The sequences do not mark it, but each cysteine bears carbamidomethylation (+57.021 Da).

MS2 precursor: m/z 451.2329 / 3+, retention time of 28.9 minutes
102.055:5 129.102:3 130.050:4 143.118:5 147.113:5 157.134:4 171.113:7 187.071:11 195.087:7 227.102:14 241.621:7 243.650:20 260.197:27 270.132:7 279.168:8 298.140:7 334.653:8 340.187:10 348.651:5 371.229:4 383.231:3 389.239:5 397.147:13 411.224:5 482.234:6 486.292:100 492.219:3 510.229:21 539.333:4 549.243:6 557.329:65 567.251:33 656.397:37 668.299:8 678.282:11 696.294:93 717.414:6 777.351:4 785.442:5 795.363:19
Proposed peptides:
#1 GHSDLGEVAPEIK - 0.99
Mods: none
Formula: C58H94N16O21
Calculated mass: 1350.6779 Da
Precursor error: -0.8 ppm
Intensity explained: 93%
Backbone bonds with an ion: 10 of 12
Neutral mass: 1350.677 Da
Residues the ladder does not order: G1-H2, S3-D4
Fragment assignments: {"102.055": "immonium E", "129.102": "y1-H2O+", "143.118": "internal LG-CO", "147.113": "y1+", "171.113": "internal LG", "187.071": "internal GE", "195.087": "b2+", "227.102": "internal PE", "243.650": "y4++", "260.197": "y2+", "279.168": "y5++", "298.140": "internal APE", "340.187": "internal PEI", "348.651": "b7++", "371.229": "y3-H2O+", "389.239": "y3+", "397.147": "b4+", "411.224": "internal APEI", "482.234": "b10++", "486.292": "y4+", "492.219": "b5-H2O+", "510.229": "b5+", "549.243": "b6-H2O+", "557.329": "y5+", "567.251": "b6+", "656.397": "y6+", "668.299": "a7+", "678.282": "b7-H2O+", "696.294": "b7+", "777.351": "b8-H2O+", "785.442": "y7+", "795.363": "b8+"}

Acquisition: The sample: run type: standard. How were the ions fragmented? By HCD. Sample: chemically synthesised peptides.